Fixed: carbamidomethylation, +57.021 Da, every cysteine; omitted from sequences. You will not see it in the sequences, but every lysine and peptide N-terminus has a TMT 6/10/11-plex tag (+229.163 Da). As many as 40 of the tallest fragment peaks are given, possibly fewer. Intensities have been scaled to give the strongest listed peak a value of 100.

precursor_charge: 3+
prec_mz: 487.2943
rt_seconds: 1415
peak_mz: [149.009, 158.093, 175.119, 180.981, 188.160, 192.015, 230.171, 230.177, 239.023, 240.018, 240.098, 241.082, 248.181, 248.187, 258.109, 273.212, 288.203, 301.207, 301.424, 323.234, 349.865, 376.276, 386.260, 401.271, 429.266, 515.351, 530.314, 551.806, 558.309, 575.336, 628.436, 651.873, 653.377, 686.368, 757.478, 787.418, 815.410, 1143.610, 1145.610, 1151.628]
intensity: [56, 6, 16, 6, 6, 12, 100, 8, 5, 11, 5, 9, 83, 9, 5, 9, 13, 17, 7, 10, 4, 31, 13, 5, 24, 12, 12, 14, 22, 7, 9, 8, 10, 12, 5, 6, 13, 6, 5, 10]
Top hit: AQEQELRK - 99%
PTMs: only the fixed ones
Chemical formula: C57[13C]8H112N16[15N]2O19
Error: +3.5 ppm
Explained intensity: 46%
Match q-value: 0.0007
Protein match: Ubiquitin carboxyl-terminal hydrolase 54 (Usp54, Q8BL06)
Species: Mus musculus
Annotated peaks:
- y1, 376.276
- y3++, 323.234
- b1, 301.207
- b2, 429.266
- b3, 558.309
- b4, 686.368
- b5, 815.410
- y2-NH3, 515.351
- y3-NH3, 628.436
- y4-NH3, 757.478
- a1, 273.212
- a2, 401.271
- a3, 530.314
- a5, 787.418
- whole tag, 230.171

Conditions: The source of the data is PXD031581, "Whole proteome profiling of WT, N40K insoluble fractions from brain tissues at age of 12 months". The sample derives from Mus musculus. The proteins underwent trypsin digestion. The instrument was Q Exactive HF, and the fragmentation method was HCD.